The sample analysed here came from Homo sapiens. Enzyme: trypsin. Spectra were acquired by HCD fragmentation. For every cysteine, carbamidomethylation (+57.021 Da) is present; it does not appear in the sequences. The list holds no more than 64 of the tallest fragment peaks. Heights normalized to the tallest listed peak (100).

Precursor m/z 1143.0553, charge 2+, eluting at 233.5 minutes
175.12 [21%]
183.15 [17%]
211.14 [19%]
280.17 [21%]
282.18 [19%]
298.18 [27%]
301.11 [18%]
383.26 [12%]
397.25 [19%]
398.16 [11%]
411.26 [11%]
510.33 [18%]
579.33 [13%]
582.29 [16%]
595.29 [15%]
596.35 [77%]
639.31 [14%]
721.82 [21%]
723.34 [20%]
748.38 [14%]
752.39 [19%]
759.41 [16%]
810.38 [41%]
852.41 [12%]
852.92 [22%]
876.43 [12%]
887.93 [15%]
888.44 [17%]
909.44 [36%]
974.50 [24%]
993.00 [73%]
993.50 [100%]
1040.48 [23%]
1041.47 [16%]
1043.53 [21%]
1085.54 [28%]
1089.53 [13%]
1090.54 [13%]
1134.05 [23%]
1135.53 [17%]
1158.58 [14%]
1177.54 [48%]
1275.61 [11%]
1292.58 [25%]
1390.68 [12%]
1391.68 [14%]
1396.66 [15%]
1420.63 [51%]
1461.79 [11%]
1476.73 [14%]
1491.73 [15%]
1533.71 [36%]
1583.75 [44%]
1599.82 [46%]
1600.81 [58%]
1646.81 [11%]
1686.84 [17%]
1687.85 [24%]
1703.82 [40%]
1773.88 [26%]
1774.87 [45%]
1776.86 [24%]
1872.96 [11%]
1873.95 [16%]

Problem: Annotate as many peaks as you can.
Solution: y1+ +R at 175.12 | y5+ at 595.29 | y7+ +GA at 723.34 | y8+ +S at 810.38 | y9+ +V at 909.44 | y10+ +M at 1040.48 | y11+ +H at 1177.54 | y12+ +D at 1292.58 | y13+ +Q at 1420.63 | y14+ +I at 1533.71 | y15+ +L at 1646.81 | y16+ +G at 1703.82 | y16++ at 852.41 | y17+ +A at 1774.87 | y17++ at 887.93 | y19++ +PL at 993.00 | y21++ +GQ at 1085.54 | b3+ +DGQ at 301.11 | b4+ +P at 398.16 | b6+ +LA at 582.29 | b7+ +G at 639.31 | b8+ +L at 752.39 | b11-H2O+ at 1090.54 | p-H2O++ at 1134.05 | int PL-CO at 183.15 | int PL at 211.14 | int PLA at 282.18 | y16++ iso1 at 852.92 | y19++ iso1 at 993.50

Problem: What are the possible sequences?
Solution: DGQPLAGLIQDHMVSGASMTTR 99%